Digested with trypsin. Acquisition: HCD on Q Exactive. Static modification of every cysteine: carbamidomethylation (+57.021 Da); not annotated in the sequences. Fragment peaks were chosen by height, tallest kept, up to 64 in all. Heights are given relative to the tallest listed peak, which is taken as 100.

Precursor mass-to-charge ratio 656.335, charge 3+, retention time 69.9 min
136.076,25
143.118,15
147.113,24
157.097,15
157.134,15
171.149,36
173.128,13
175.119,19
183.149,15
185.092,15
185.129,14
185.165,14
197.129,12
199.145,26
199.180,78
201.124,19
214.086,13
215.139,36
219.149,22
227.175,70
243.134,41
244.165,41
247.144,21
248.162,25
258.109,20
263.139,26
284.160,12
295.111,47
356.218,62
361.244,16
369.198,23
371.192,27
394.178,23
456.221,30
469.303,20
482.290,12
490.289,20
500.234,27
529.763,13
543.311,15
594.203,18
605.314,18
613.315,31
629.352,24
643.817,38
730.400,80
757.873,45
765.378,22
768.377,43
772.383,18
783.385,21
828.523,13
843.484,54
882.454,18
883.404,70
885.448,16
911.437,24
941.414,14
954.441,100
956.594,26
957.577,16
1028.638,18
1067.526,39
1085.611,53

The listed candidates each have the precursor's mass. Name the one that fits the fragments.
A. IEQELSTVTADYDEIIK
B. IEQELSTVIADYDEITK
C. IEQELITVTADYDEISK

Answer B: IEQELSTVIADYDEITK.

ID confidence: 0.99
Identified fragments:
136.076 imm. Y
147.113 y1
215.139 a2
243.134 b2
248.162 y2
361.244 y3
371.192 b3
490.289 y4
500.234 b4
605.314 y5
613.315 b5
768.377 y6
783.385 b7-H2O
882.454 b8-H2O
883.404 y7
954.441 y8
1067.526 y9